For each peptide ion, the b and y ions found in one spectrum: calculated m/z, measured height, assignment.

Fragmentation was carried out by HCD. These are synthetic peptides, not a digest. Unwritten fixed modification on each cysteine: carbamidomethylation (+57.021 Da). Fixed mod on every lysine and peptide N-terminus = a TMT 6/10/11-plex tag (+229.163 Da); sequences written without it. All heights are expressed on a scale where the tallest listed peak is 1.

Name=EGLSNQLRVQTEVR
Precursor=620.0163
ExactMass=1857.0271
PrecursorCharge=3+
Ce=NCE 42
      Peak        M/Z    rel_int annotation
         1    274.187      1.000         y2
         2    175.119      0.730         y1
         3    529.318      0.330         b3
         4    416.234      0.300         b2
         5    731.405      0.240         y6
         6    616.350      0.190         b4
         7    730.393      0.170         b5
         8    359.213      0.160         b1
         9    632.336      0.130         y5
        10    564.322      0.110       b8^2
        11    792.931      0.110      b12^2
        12    858.452      0.110         b6
        13    504.278      0.100         y4
        14    677.886      0.100      b10^2
        15    750.418      0.090      y13^2
        16    564.828      0.080       y9^2
        17    728.409      0.060      b11^2
        18    403.230      0.050         y3
        19    842.465      0.050      b13^2
        20    613.856      0.040       b9^2
        21    971.536      0.030         b7
        22    665.365      0.020      y11^2
        23    721.907      0.020      y12^2
        24    444.257      0.010       y7^2
        25    500.799      0.010       y8^2
        26    621.849      0.010      y10^2

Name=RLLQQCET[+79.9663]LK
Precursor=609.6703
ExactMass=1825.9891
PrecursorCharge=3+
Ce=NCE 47
      Peak        M/Z    rel_int annotation
         1    376.276      1.000         y1
         2    489.360      0.510         y2
         3    193.639      0.290       b1^2
         4    386.271      0.270         b1
         5    612.439      0.220         b3
         6    370.753      0.180       b4^2
         7    740.498      0.170         b4
         8    434.782      0.120       b5^2
         9    306.723      0.100       b3^2
        10    579.319      0.100       b7^2
        11    499.355      0.090         b2
        12    250.181      0.070       b2^2
        13    514.797      0.070       b6^2
        14    868.557      0.060         b5
        15   1028.587      0.020         b6
        16   1157.630      0.020         b7

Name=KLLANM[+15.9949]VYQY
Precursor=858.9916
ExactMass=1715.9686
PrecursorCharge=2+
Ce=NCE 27
      Peak        M/Z    rel_int annotation
         1    622.894      1.000       b7^2
         2    768.455      0.970       b9^2
         3    704.425      0.890       b8^2
         4    573.359      0.550       b6^2
         5   1244.780      0.150         b7
         6    310.140      0.140         y2
         7    473.203      0.100         y3
         8    499.842      0.100       b5^2
         9    813.596      0.100         b3
        10    884.633      0.090         b4
        11   1145.712      0.080         b6
        12   1407.843      0.080         b8
        13    587.428      0.070         b1
        14    998.676      0.070         b5
        15    700.512      0.050         b2
        16    182.081      0.010         y1

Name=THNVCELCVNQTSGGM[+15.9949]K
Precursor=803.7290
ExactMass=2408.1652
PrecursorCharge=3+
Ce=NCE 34
      Peak        M/Z    rel_int annotation
         1    485.734      1.000       b6^2
         2    542.276      0.550       b7^2
         3    724.386      0.450         y5
         4    681.388      0.350         b4
         5    825.434      0.330         y6
         6    622.292      0.320       b8^2
         7    637.354      0.290         y4
         8   1083.545      0.290         b7
         9    376.276      0.250         y1
        10    421.213      0.250       b5^2
        11    970.461      0.240         b6
        12    582.320      0.200         b3
        13    291.664      0.190       b3^2
        14    341.198      0.190       b4^2
        15   1067.535      0.150         y8
        16   1243.576      0.130         b8
        17    468.277      0.120         b2
        18    580.333      0.120         y3
        19    728.847      0.120      b10^2
        20    841.419      0.120         b5
        21    971.455      0.120      y15^2
        22    792.877      0.100      b11^2
        23    953.492      0.080         y7
        24    523.311      0.060         y2
        25   1342.645      0.060         b9
        26   1166.604      0.050         y9
        27    362.697      0.040       y5^2
        28    671.826      0.040       b9^2
        29    331.218      0.030         b1
        30    413.221      0.030       y6^2
        31   1456.687      0.030        b10
        32    319.181      0.020       y4^2
        33    534.271      0.020       y8^2
        34    843.401      0.020      b12^2
        35   1326.634      0.020        y10
        36    262.159      0.010       y2^2
        37    290.670      0.010       y3^2

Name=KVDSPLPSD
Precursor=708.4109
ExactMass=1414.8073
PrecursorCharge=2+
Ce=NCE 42
      Peak        M/Z    rel_int annotation
         1    318.130      1.000         y3
         2    444.781      0.765       b4^2
         3    801.523      0.765         b3
         4    493.308      0.647       b5^2
         5    587.428      0.588         b1
         6    221.077      0.441         y2
         7    888.555      0.235         b4
         8    549.850      0.206       b6^2
         9    686.497      0.147         b2
        10    985.608      0.088         b5
        11   1098.692      0.088         b6
        12    134.045      0.029         y1

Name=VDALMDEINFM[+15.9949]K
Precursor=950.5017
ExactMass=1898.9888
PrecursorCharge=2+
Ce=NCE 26
      Peak        M/Z    rel_int annotation
         1    444.266      1.000         b2
         2    874.454      0.830         b6
         3   1026.549      0.560         y6
         4   1456.738      0.490        y10
         5    628.387      0.450         b4
         6    329.239      0.380         b1
         7    376.276      0.350         y1
         8   1116.581      0.350         b8
         9    515.303      0.320         b3
        10   1272.617      0.310         y8
        11    784.422      0.300         y4
        12    759.427      0.290         b5
        13   1003.497      0.270         b7
        14   1571.765      0.250        y11
        15   1141.576      0.220         y7
        16   1230.624      0.220         b9
        17   1385.701      0.190         y9
        18    523.311      0.180         y2
        19    897.507      0.170         y5
        20    670.380      0.150         y3
        21   1377.692      0.150        b10
        22   1524.728      0.120        b11

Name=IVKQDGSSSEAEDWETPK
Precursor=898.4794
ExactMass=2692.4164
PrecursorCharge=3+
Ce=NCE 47
      Peak        M/Z    rel_int annotation
         1    473.328      1.000         y2
         2    343.254      0.540         b1
         3    376.276      0.530         y1
         4    521.837      0.340       b5^2
         5    442.323      0.260         b2
         6    574.376      0.110         y3
         7    745.417      0.070      b10^2
         8    400.294      0.060       b3^2
         9    593.863      0.050       b7^2
        10    680.895      0.050       b9^2
        11   1042.666      0.050         b5
        12    464.323      0.040       b4^2
        13    550.347      0.040       b6^2
        14    637.379      0.040       b8^2
        15    703.419      0.040         y4
        16    237.168      0.030       y2^2
        17    799.581      0.030         b3
        18    889.498      0.030         y5
        19    780.935      0.020      b11^2
        20    902.970      0.020      b13^2
        21    845.457      0.010      b12^2
        22   1099.688      0.010         b6

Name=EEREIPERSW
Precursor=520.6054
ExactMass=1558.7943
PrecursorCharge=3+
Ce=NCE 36
      Peak        M/Z    rel_int annotation
         1    674.326      1.000         y5
         2    488.255      0.410         b2
         3    601.302      0.400       y9^2
         4    556.793      0.340       b7^2
         5    443.745      0.330       b5^2
         6    359.213      0.270         b1
         7    322.682      0.260       b3^2
         8    387.203      0.250       b4^2
         9    787.410      0.180         y6
        10    205.097      0.140         y1
        11    536.780      0.130       y8^2
        12    448.230      0.120         y3
        13    916.452      0.120         y7
        14    337.666      0.110       y5^2
        15    577.273      0.110         y4
        16    292.129      0.100         y2
        17    492.272      0.050       b6^2
        18    634.843      0.030       b8^2
        19    886.483      0.030         b5
        20    678.359      0.020       b9^2
        21    773.399      0.020         b4
        22   1112.578      0.010         b7

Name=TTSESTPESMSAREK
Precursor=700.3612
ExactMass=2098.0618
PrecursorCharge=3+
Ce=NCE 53
      Peak        M/Z    rel_int annotation
         1    648.340      1.000         b4
         2    331.218      0.820         b1
         3    519.298      0.810         b3
         4    376.276      0.800         y1
         5    432.266      0.640         b2
         6    735.372      0.600         b5
         7    505.318      0.580         y2
         8    836.420      0.250         b6
         9   1263.656      0.120         y9
        10   1037.561      0.100         y7

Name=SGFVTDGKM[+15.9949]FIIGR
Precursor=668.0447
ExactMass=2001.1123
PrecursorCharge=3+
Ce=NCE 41
      Peak        M/Z    rel_int annotation
         1    175.119      1.000         y1
         2    521.292      0.657         b3
         3    836.435      0.627         b6
         4    620.361      0.433         b4
         5    625.861      0.343       b8^2
         6    317.202      0.328         b1
         7    741.421      0.299      y11^2
         8    374.224      0.239         b2
         9    605.377      0.209         y5
        10    232.140      0.194         y2
        11    345.224      0.149         y3
        12    721.408      0.149         b5
        13    458.309      0.119         y4
        14    699.379      0.090       b9^2
        15    772.913      0.075      b10^2
        16    583.849      0.060       y8^2
        17    555.339      0.030       y7^2